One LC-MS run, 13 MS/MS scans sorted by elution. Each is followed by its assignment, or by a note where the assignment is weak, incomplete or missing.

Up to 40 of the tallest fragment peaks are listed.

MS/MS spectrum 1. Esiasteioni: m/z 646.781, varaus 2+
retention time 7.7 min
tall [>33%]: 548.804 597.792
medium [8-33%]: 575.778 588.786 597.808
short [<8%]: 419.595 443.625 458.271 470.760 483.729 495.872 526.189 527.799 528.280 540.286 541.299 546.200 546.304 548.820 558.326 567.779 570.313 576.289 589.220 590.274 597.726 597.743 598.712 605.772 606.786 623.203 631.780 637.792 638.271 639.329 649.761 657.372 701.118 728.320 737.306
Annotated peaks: 458.271 [y4], 570.313 [b5-H3PO4], 737.306 [b6-H3PO4], 597.792 [precursor-H3PO4^2], 638.271 [precursor-NH3^2]
Call: S[Phospho]RSRTS[Phospho]PVSR
Confidence: very weak
Other candidates: SRS[Phospho]RTS[Phospho]PVSR [very weak]; SRSRT[Phospho]S[Phospho]PVSR [very weak]
The doubt is over which residue is modified.

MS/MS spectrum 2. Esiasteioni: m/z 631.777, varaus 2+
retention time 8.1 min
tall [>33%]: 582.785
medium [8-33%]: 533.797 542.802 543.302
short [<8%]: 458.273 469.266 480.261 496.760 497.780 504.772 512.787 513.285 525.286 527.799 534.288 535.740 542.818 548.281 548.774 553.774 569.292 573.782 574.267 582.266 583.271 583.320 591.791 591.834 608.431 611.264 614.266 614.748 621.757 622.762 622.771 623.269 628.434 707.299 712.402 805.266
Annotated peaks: 458.273 [y4], 548.281 [y9^2], 805.266 [b6], 469.266 [b4-H3PO4], 707.299 [b6-H3PO4], 582.785 [precursor-H3PO4^2], 622.771 [precursor-H2O^2], 623.269 [precursor-NH3^2]
Call: S[Phospho]RSRAS[Phospho]PVSR
Confidence: weak
Other candidates: SRS[Phospho]RAS[Phospho]PVSR [very weak]; S[Phospho]RS[Phospho]RASPVSR [very weak]
The doubt is over which residue is modified.
From protein: Serine/arginine repetitive matrix protein 2 (SRRM2, Q9UQ35)

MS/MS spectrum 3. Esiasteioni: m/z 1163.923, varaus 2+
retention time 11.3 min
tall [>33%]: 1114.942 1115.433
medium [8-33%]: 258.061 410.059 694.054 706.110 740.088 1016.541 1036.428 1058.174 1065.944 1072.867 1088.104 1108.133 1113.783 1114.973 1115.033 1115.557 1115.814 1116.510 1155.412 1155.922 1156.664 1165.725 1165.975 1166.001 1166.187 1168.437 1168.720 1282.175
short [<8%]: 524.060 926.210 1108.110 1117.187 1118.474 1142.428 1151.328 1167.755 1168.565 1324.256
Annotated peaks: 1036.428 [y10], 1114.942 [precursor-H3PO4^2], 1155.412 [precursor-NH3^2], 1155.922 [precursor-NH3^2 13C]
Call: KGDVEGS[Phospho]QS[Phospho]QDEGEGSGESER
Confidence: very weak
Other candidates: KGDVEGSQSQDEGEGS[Phospho]GES[Phospho]ER [very weak]; KGDVEGSQS[Phospho]QDEGEGSGES[Phospho]ER [very weak]; KGDVEGS[Phospho]QSQDEGEGSGES[Phospho]ER [very weak]
The doubt is over which residue is modified.

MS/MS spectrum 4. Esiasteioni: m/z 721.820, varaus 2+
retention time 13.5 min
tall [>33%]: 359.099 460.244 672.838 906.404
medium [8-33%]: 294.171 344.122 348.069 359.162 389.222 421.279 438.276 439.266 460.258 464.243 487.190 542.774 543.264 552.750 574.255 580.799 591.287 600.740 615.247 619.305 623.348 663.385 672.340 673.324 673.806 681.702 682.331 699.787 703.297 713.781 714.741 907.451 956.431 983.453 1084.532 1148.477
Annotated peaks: 487.190 [y3], 359.162 [b4], 956.431 [b12], 672.838 [precursor-H3PO4^2]
Call: SPSSGSGGGGPKPY[Phospho]K
Confidence: very weak
Other candidates: S[Phospho]PSSGSGGGGPKPYK [very weak]; SPSSGS[Phospho]GGGGPKPYK [very weak]; SPS[Phospho]SGSGGGGPKPYK [very weak]
The doubt is over which residue is modified.

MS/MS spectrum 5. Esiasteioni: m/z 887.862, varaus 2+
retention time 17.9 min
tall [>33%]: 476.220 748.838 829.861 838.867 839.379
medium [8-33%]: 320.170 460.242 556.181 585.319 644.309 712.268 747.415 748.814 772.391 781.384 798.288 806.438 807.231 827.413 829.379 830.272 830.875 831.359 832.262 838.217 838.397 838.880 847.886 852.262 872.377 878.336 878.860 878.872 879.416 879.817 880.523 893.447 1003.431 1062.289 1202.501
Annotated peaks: 460.242 [y4], 320.170 [b2], 852.262 [b6], 476.220 [b4-H3PO4], 556.181 [b4-H2O], 838.867 [precursor-H3PO4^2], 878.860 [precursor-H2O^2]
Call: YRSS[Phospho]PT[Phospho]VYNSPTDK
Confidence: very weak
Other candidates: YRSS[Phospho]PTVY[Phospho]NSPTDK [very weak]; YRSS[Phospho]PTVYNS[Phospho]PTDK [very weak]; YRSSPTVY[Phospho]NS[Phospho]PTDK [very weak]
The doubt is over which residue is modified.

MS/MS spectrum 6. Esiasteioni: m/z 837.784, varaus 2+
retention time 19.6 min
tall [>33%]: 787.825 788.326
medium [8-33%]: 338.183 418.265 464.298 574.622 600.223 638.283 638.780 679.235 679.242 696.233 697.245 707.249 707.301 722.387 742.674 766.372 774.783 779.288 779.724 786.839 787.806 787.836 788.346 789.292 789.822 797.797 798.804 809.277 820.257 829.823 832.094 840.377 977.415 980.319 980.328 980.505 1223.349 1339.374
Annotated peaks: 338.183 [y2], 696.233 [y4], 809.277 [y10^2]
Call: GYDRY[Phospho]EDY[Phospho]DYR
Confidence: moderate
Other candidates: GY[Phospho]DRYEDY[Phospho]DYR [very weak]
The doubt is over which residue is modified.
From protein: Transformer-2 protein homolog alpha (TRA2A, Q13595)

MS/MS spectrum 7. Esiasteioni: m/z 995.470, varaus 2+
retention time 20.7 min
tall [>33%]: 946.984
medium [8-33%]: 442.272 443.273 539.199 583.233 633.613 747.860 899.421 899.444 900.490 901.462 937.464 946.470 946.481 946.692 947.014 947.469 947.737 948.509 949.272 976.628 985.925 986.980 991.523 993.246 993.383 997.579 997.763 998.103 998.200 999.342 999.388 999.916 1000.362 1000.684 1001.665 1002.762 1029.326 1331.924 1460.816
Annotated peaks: 442.272 [y4], 899.444 [y9], 539.199 [b4], 946.481 [precursor-H3PO4^2]
Call: RS[Phospho]SQPSPTAVPASDSPPTK
Confidence: very weak
Other candidates: RSS[Phospho]QPSPTAVPASDSPPTK [very weak]; RSSQPS[Phospho]PTAVPASDSPPTK [very weak]
The doubt is over which residue is modified.

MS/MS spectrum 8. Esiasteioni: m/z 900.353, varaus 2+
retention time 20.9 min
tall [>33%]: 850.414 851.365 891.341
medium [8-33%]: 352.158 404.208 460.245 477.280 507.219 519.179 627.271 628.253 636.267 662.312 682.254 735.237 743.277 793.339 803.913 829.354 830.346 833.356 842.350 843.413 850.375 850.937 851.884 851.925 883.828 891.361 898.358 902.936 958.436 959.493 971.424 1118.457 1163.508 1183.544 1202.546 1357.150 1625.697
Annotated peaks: 519.179 [y3], 682.254 [y4], 460.245 [b4], 898.358 [b8], 1118.457 [b10], 1183.544 [b11-H3PO4], 851.365 [precursor-H3PO4^2], 891.341 [precursor-H2O^2]
Call: TTRTS[Phospho]DVGGYYY[Phospho]EK
Confidence: very weak
Other candidates: TTRTSDVGGY[Phospho]YY[Phospho]EK [very weak]; TTRT[Phospho]SDVGGYYY[Phospho]EK [very weak]; TT[Phospho]RTSDVGGYYY[Phospho]EK [very weak]
The doubt is over which residue is modified.

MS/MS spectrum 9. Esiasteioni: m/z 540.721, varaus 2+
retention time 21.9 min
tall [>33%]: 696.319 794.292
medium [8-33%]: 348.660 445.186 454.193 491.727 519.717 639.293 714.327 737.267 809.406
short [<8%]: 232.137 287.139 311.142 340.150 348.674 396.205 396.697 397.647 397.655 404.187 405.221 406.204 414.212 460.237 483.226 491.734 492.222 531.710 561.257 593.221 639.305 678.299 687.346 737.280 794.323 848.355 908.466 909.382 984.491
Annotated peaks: 232.137 [y2], 593.221 [y5], 737.267 [y7], 794.292 [y8], 397.647 [y8^2], 454.193 [y9^2], 287.139 [b2], 639.293 [y7-H3PO4], 696.319 [y8-H3PO4], 348.660 [y8-H3PO4^2], 809.406 [y9-H3PO4], 445.186 [y9-H2O^2], 491.727 [precursor-H3PO4^2], 531.710 [precursor-H2O^2]
Call: [Acetyl]-MLGGSGS[Phospho]HGR
Confidence: strong
Other candidates: [Acetyl]-MLGGS[Phospho]GSHGR [very weak]
The doubt is over which residue is modified.
Monoisotopic mass: 1079.4219 Da | From protein: Isoform 3 of Caldesmon (CALD1, Q05682-3)

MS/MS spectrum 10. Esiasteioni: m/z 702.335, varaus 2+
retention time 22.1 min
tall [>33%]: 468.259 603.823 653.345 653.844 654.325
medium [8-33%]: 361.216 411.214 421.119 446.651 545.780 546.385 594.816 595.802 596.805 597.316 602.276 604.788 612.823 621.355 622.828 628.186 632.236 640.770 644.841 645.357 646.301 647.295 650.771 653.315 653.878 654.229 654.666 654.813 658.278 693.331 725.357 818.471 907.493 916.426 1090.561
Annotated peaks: 468.259 [y4], 916.426 [y8], 602.276 [y11^2], 596.805 [y12-H3PO4^2], 725.357 [b8-H3PO4], 653.345 [precursor-H3PO4^2], 693.331 [precursor-H2O^2], 653.844 [precursor-H3PO4^2 13C]
Call: ISAESPT[Phospho]GLPSHK
Confidence: moderate
Other candidates: ISAES[Phospho]PTGLPSHK [very weak]
The doubt is over which residue is modified.
From protein: Synaptotagmin-like protein 4 (SYTL4, Q96C24)

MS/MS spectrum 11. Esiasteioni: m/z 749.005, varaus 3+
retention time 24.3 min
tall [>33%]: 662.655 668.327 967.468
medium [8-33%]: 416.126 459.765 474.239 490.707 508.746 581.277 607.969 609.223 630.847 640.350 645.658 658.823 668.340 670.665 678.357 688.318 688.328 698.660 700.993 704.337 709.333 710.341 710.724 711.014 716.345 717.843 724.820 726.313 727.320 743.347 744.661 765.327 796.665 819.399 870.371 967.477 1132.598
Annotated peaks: 726.313 [y6], 870.371 [y8], 967.477 [y18^2], 609.223 [b6], 765.327 [b7], 688.318 [b13^2], 490.707 [y9-H2O^2], 716.345 [precursor-H3PO4^3]
Call: GSS[Phospho]PSIRPIQGSQGSSS[Phospho]PVEK
Confidence: weak
Other candidates: GSS[Phospho]PSIRPIQGSQGSS[Phospho]SPVEK [very weak]; GS[Phospho]SPSIRPIQGSQGSSS[Phospho]PVEK [very weak]; GSS[Phospho]PSIRPIQGSQGS[Phospho]SSPVEK [very weak]
The doubt is over which residue is modified.

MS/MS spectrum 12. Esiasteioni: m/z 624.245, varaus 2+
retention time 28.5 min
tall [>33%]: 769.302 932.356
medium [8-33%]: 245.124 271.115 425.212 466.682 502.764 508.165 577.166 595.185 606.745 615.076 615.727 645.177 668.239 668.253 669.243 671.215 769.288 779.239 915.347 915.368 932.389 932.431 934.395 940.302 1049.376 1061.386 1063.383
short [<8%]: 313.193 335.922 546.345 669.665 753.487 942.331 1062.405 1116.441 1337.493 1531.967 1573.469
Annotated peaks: 425.212 [y3], 668.239 [y4], 769.288 [y5], 932.356 [y6], 466.682 [y6^2], 1061.386 [y7], 245.124 [y2-NH3], 615.727 [precursor-NH3^2]
Call: WEYTY[Phospho]YSR
Confidence: strong
Other candidates: none in contention
Monoisotopic mass: 1246.4696 Da | From protein: E3 ubiquitin-protein ligase Topors (TOPORS, Q9NS56)

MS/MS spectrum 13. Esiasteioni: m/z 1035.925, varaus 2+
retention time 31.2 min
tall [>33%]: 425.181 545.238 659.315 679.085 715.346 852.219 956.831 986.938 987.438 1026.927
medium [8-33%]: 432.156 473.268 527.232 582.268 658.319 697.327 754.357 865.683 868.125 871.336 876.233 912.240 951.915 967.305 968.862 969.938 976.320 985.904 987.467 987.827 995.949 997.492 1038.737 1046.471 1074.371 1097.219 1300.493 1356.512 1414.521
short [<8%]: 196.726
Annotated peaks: 1074.371 [y9], 1356.512 [y12], 432.156 [b5], 545.238 [b6], 658.319 [b7], 715.346 [b8], 997.492 [b11], 527.232 [b6-H2O], 697.327 [b8-H2O], 754.357 [b9-H2O], 986.938 [precursor-H3PO4^2], 1026.927 [precursor-H2O^2], 987.438 [precursor-H3PO4^2 13C]
Call: GADGMILGGPQSDS[Phospho]DTDAQR
Confidence: weak
Other candidates: GADGMILGGPQSDSDT[Phospho]DAQR [very weak]; GADGMILGGPQS[Phospho]DSDTDAQR [very weak]
The doubt is over which residue is modified.
From protein: ATPase family gene 2 protein homolog A (AFG2A, Q8NB90)

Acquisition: The sample was prepared from Homo sapiens. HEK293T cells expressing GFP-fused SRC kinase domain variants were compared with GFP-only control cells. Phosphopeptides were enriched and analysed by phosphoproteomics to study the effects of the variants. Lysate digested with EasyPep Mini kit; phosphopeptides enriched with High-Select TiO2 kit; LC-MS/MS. Sample details: strain: HEK293T; material: cell lysate; extract: TiO2 phosphopeptide enrichment. Digestion protease: trypsin.